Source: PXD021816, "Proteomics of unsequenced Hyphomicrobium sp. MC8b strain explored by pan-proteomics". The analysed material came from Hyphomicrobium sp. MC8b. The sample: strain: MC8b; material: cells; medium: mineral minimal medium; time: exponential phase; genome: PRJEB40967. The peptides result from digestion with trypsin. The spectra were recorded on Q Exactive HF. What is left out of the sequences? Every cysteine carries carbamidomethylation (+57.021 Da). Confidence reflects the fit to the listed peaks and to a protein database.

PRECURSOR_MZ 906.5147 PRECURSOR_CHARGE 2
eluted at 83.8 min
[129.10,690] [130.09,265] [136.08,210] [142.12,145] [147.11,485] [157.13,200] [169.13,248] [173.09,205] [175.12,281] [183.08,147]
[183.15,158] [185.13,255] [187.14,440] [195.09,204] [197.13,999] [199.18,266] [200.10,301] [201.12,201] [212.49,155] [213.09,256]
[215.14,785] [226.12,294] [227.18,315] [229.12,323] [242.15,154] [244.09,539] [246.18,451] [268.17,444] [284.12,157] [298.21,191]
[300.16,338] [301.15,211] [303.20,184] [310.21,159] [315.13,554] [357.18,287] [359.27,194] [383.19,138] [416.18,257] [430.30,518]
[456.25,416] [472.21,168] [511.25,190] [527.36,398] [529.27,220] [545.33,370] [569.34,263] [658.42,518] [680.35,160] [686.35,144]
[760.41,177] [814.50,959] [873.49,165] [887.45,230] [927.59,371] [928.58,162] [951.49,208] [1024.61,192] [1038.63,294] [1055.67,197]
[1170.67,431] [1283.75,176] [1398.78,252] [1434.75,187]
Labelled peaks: 129.10 = y(1)-H2O | 130.09 = y(1)-NH3 | 147.11 = y(1) | 157.13 = internal AI-CO | 173.09 = internal TA | 185.13 = internal AI | 187.14 = a(2) | 197.13 = b(2)-H2O | 200.10 = internal AQ | 201.12 = internal DL-CO | 215.14 = b(2) | 229.12 = internal DL | 242.15 = internal QL | 244.09 = internal QD | 246.18 = y(2) | 268.17 = b(3)-H2O | 300.16 = internal IDA | 301.15 = internal TAQ | 315.13 = internal AQD | 357.18 = internal QDL | 359.27 = y(3) | 416.18 = internal TAQD | 430.30 = y(4) | 472.21 = internal QDLD | 511.25 = b(5)-H2O | 529.27 = b(5) | 545.33 = y(5) | 658.42 = y(6) | 814.50 = y(8) | 927.59 = y(9) | 1038.63 = y(10)-NH3 | 1170.67 = y(11) | 1283.75 = y(12) | 1398.78 = y(13)
Call: ITAQDLDQLGVIDAIVK, probability 90%
Modified residues: none
Molecular formula: C80H138N20O27
Precursor error: +6.0 ppm
Intensity explained: 67%
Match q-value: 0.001
Stretches of unproven order: I1-T2, A3-Q4, D7-Q8, G10-V11